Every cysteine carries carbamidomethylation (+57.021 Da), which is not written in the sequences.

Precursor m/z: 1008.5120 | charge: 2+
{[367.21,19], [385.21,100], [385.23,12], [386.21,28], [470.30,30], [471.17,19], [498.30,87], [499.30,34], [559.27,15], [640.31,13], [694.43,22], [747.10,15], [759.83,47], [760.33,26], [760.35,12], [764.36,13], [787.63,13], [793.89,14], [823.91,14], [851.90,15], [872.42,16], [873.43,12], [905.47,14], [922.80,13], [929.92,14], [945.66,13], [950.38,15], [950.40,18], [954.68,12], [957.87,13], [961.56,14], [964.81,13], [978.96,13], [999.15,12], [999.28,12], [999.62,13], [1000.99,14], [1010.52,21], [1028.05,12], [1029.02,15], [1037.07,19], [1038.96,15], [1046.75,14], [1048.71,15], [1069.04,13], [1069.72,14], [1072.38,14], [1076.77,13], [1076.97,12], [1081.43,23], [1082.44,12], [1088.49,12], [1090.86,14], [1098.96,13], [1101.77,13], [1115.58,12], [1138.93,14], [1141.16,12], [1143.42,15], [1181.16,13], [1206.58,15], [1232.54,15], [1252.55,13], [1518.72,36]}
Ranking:
1) ISLALPVAAVMNCADNTGAK (fairly confident)
Mods: only the fixed ones
Precursor error: -4.2 ppm
Bonds covered: 6 of 19
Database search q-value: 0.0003
Residues whose order the peaks leave open: I1-L3, P6-V7, A8-V10, N12-K20
Fragment matches: b4-H2O 367.21, b4 385.21, a5 470.30, b5 498.30, b5 13C 499.30, b7 694.43, y15²⁺ 759.83, y17²⁺ 851.90, y9 950.40, prec-H2O²⁺ 999.62, y10 1081.43, y10 13C 1082.44, y15 1518.72

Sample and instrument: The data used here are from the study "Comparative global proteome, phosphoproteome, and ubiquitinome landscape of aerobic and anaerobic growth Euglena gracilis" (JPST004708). Derived from Euglena gracilis. The sample: strain: NIES-48; material: cells; treatment: anaerobic (sealed, dark, no shaking, 2 days); medium: nitrogen-free modified Cramer-Myers medium pH 3.5; extract: K-epsilon-GG ubiquitin remnant peptide enrichment; method: timsTOF HT, 60 min gradient, DDA. The protease here was trypsin. Fragment masses are of low resolution, good to about 0.5 m/z.